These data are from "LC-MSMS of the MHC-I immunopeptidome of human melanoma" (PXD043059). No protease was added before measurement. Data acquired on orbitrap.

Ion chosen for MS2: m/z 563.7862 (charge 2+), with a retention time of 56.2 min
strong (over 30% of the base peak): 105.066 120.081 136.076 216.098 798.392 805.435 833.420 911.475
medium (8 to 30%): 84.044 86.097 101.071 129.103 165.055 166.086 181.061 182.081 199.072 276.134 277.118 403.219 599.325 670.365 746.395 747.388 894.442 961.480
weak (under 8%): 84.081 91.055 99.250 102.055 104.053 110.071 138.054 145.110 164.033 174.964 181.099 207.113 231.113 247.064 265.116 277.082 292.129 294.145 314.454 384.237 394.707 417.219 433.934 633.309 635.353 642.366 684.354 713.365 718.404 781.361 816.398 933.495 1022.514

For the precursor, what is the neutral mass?
First m/z − 1.00728, then × 2: 1125.558 Da.

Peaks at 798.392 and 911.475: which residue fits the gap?
A difference of 113.083 is observed; it matches leucine or isoleucine (L/I), residue mass 113.084.

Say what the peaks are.
Imm-Q-17 = 84.044, Imm-L/I = 86.097, Imm-Q = 101.071, Imm-F = 120.081, Imm-Y = 136.076, y(1) = 166.086, b(2)-17 = 199.072, b(2) = 216.098, y(2)-18 = 276.134, y(2)-17 = 277.118, internal-YQ = 292.129, y(2) = 294.145, internal-INR = 384.237, b(7)^2+ = 417.219, b(5) = 599.325, a(6) = 642.366, b(6) = 670.365, y(5) = 684.354, y(6)-17 = 781.361, y(6) = 798.392, a(7) = 805.435, b(7)-17 = 816.398, b(7) = 833.420, y(7)-17 = 894.442, y(7) = 911.475, a(8) = 933.495, b(8) = 961.480, y(8)-17 = 1022.514

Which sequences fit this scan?
SQINRAYQF (prob. 99%)

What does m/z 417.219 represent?
The annotation at m/z 417.219 is b(7)^2+, which stands for the first 7 residues (SQINRAY), charge 2+.

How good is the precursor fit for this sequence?
Calc. m/z 563.7856, error +1.0 ppm.